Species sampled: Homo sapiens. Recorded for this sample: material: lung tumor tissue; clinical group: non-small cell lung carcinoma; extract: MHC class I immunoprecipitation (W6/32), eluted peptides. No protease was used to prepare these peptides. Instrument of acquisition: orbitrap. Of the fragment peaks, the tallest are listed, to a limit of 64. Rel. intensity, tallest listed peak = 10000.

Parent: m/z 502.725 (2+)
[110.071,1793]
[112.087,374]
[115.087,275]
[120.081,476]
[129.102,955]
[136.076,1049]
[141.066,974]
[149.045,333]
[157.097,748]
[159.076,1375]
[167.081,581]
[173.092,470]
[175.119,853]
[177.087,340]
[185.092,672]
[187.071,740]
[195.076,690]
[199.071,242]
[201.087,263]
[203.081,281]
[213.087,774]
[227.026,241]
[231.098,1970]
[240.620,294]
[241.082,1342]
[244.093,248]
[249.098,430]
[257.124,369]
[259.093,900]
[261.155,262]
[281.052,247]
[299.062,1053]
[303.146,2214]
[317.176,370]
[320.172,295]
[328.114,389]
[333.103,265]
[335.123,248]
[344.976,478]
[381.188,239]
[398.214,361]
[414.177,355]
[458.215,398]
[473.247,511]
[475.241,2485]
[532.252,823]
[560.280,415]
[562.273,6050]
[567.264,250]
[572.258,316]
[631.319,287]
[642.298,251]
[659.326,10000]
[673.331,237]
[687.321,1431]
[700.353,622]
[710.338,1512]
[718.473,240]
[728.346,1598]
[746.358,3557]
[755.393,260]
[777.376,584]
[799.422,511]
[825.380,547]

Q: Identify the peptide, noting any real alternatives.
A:
  EESPSGRGW: firm, 99%

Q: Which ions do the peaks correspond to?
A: 112.09 (immonium R-NH3), 157.10 (int(SP-CO)), 167.08 (int(SP-H2O)), 185.09 (int(SP)), 231.10 (a2), 241.08 (b2-H2O), 259.09 (b2), 328.11 (b3-H2O), 398.21 (int(PSGR)), 458.22 (y4-NH3), 475.24 (y4), 562.27 (y5), 642.30 (y6-NH3), 659.33 (y6), 728.35 (y7-H2O), 746.36 (y7)

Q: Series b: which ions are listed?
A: b2.

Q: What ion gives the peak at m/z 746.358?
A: m/z 746.358 is y7: the last 7 residues (SPSGRGW), charge 1+.